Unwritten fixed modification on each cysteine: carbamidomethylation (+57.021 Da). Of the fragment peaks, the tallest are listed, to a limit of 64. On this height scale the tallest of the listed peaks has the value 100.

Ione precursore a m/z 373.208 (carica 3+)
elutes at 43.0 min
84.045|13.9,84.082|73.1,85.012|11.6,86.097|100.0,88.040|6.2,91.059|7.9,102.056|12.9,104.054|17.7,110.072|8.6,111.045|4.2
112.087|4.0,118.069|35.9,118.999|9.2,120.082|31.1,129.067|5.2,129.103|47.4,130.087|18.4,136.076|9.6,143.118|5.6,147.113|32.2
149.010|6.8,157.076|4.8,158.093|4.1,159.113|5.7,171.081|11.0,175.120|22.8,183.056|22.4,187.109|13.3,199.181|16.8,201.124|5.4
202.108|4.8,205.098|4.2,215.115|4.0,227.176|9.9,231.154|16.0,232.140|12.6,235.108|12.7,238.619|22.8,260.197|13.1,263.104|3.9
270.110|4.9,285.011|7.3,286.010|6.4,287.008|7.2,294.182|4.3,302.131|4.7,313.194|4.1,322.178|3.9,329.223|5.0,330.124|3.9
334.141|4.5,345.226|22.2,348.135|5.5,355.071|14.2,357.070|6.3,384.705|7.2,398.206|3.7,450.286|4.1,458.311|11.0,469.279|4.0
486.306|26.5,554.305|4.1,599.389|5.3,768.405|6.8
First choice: KIDDGMLIGR
Confidence: 90%
Not ruled out: -
PTMs: none
Chemical formula: C47H84N14O15S
Theoretical neutral mass: 1116.5961 Da
Matched intensity: 33%
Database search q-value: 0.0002
From protein: Uncharacterized protein (KsCSTR_12350, Q1PY78)
Species: Kuenenia stuttgartiensis
Stretches of unproven order: K1-M6
Matched peaks:
84.045|13.9 unassigned,84.082|73.1 imm K-NH3,85.012|11.6 unassigned,86.097|100.0 imm L/I,88.040|6.2 imm D,91.059|7.9 unassigned,102.056|12.9 unassigned,104.054|17.7 imm M,110.072|8.6 unassigned,111.045|4.2 unassigned
112.087|4.0 imm R-NH3,118.069|35.9 unassigned,118.999|9.2 unassigned,120.082|31.1 unassigned,129.067|5.2 unassigned,129.103|47.4 unassigned,130.087|18.4 unassigned,136.076|9.6 unassigned,143.118|5.6 unassigned,147.113|32.2 unassigned
149.010|6.8 unassigned,157.076|4.8 unassigned,158.093|4.1 y1-NH3+,159.113|5.7 unassigned,171.081|11.0 unassigned,175.120|22.8 y1+,183.056|22.4 unassigned,187.109|13.3 unassigned,199.181|16.8 unassigned,201.124|5.4 unassigned
202.108|4.8 unassigned,205.098|4.2 unassigned,215.115|4.0 y2-NH3+,227.176|9.9 unassigned,231.154|16.0 unassigned,232.140|12.6 y2+,235.108|12.7 unassigned,238.619|22.8 unassigned,260.197|13.1 unassigned,263.104|3.9 unassigned
270.110|4.9 unassigned,285.011|7.3 unassigned,286.010|6.4 unassigned,287.008|7.2 unassigned,294.182|4.3 unassigned,302.131|4.7 unassigned,313.194|4.1 unassigned,322.178|3.9 unassigned,329.223|5.0 a3+,330.124|3.9 unassigned
334.141|4.5 unassigned,345.226|22.2 y3+,348.135|5.5 unassigned,355.071|14.2 unassigned,357.070|6.3 unassigned,384.705|7.2 unassigned,398.206|3.7 unassigned,450.286|4.1 unassigned,458.311|11.0 y4+,469.279|4.0 unassigned
486.306|26.5 unassigned,554.305|4.1 unassigned,599.389|5.3 unassigned,768.405|6.8 unassigned

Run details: Species in the dataset: Candidatus Kuenenia stuttgartensis and Candidatus Brocadia sapporoensis. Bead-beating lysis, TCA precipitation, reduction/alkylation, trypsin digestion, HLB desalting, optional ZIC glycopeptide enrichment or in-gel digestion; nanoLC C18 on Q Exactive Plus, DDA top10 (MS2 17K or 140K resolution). Proteolytic enzyme: trypsin. The method of fragmentation was HCD.